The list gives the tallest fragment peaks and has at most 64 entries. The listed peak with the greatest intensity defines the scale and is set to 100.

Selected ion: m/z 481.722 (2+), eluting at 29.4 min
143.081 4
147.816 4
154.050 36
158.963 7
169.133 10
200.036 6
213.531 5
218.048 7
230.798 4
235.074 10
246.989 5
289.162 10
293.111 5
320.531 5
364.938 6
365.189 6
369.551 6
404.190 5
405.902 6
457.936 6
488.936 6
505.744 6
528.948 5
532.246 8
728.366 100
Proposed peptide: SM(ox)PVQDGGR
Posterior probability: 99%
Also possible: none in contention
Modified residues: oxidation on M2; Chemical formula: C37H63N13O15S; Calculated monoisotopic mass: 961.4287 Da; Explained intensity: 48%; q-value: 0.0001; Species: Bdellovibrio bacteriovorus
Annotation: 235.074: b_2, 289.162: y_3, 404.190: y_4, 532.246: y_5, 728.366: y_7

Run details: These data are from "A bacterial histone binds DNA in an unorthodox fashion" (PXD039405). Sample details: organism: Bdellovibrio bacteriovorus; material: cells; extract: whole cell extract; method: Q Exactive, HCD, 120 min gradient. Peptides were produced with trypsin as the protease. Fragmentation mode: HCD.